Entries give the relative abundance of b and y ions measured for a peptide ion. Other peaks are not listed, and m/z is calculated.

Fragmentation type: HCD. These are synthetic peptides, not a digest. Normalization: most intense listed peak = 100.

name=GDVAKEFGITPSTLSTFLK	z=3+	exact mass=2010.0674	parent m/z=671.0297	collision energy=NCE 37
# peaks
147.113;31 y1+
173.056;7 b2+
260.197;28 y2+
272.124;42 b3+
298.176;2 y5++
343.161;26 b4+
407.265;28 y3+
471.256;12 b5+
497.284;39 y9++
508.313;24 y4+
509.764;8 b10++
547.808;5 y10++
595.345;61 y5+
600.299;25 b6+
652.330;3 b13++
708.429;34 y6+
747.367;18 b7+
804.389;66 b8+
809.477;54 y7+
896.509;79 y8+
917.473;32 b9+
993.562;100 y9+
1018.520;9 b10+
1094.609;7 y10+

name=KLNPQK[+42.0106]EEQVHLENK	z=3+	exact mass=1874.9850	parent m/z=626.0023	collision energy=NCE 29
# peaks
147.113;15 y1+
242.186;12 b2+
261.156;41 y2+
320.674;19 y5++
356.229;38 b3+
370.208;6 y6++
376.227;15 b6++
390.198;14 y3+
434.238;2 y7++
440.748;2 b7++
498.759;3 y8++
503.282;28 y4+
505.269;8 b8++
563.280;4 y9++
569.299;2 b9++
581.341;12 b5+
640.341;49 y5+
648.333;6 y10++
687.362;18 b11++
712.362;3 y11++
739.410;20 y6+
743.904;14 b12++
751.446;8 b6+
760.889;100 y12++
808.426;32 b13++
817.910;33 y13++
865.447;12 b14++
867.468;14 y7+
874.452;20 y14++
880.489;11 b7+
996.511;12 y8+
1009.531;13 b8+
1125.553;13 y9+
1137.590;9 b9+
1236.658;13 b10+
1295.659;9 y10+

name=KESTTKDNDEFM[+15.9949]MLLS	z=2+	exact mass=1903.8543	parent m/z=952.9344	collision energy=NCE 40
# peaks
219.134;53 y2+
258.145;100 b2+
345.177;53 b3+
446.225;40 b4+
510.236;53 b9++
547.272;80 b5+
574.757;40 b10++
648.291;53 b11++
675.367;33 b6+
790.394;33 b7+
904.437;27 b8+
1019.464;60 b9+
1148.507;47 b10+
1295.575;33 b11+